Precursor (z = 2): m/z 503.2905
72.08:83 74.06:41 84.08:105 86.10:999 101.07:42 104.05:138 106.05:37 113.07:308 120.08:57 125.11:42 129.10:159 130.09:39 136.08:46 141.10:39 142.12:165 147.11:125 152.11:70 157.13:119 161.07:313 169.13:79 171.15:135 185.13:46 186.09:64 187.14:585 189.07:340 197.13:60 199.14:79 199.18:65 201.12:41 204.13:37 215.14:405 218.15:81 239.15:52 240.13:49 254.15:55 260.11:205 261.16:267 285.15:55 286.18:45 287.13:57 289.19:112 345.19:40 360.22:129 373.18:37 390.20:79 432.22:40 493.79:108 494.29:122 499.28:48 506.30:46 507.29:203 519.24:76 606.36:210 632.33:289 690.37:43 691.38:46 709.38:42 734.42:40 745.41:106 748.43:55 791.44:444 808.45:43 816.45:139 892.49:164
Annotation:
| m/z | ion |
|---|---|
| 72.08 | imm V |
| 74.06 | imm T |
| 84.08 | imm K-NH3 |
| 86.10 | imm L/I |
| 101.07 | imm Q |
| 120.08 | imm F |
| 129.10 | y1-H2O |
| 130.09 | y1-NH3 |
| 147.11 | y1 |
| 186.09 | internal GQ |
| 187.14 | a2 |
| 197.13 | b2-H2O |
| 204.13 | y2 |
| 215.14 | b2 |
| 254.15 | y5++ |
| 261.16 | y3 |
| 285.15 | internal GQV |
| 287.13 | internal TGQ |
| 360.22 | y4 |
| 432.22 | internal GQVF |
| 494.29 | precursor-H2O++ |
| 499.28 | b5 |
| 507.29 | y5 |
| 606.36 | y6 |
| 734.42 | y7 |
| 791.44 | y8 |
| 892.49 | y9 |
Match: LTGQVFVGGK (0.99)
PTMs: none
Molecular formula: C46H76N12O13
Monoisotopic mass: 1004.5655 Da
Mass error: +1.0 ppm
Intensity explained: 55%
Bond coverage: 9 of 9
Measured neutral mass: 1004.566 Da

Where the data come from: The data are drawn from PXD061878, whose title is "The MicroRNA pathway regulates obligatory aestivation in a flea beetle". Sample: Psylliodes chrysocephalus. Sample details: material: whole body, adult females (pool of 4). The enzyme used for digestion was trypsin. Fragmentation: HCD; instrument: Q Exactive.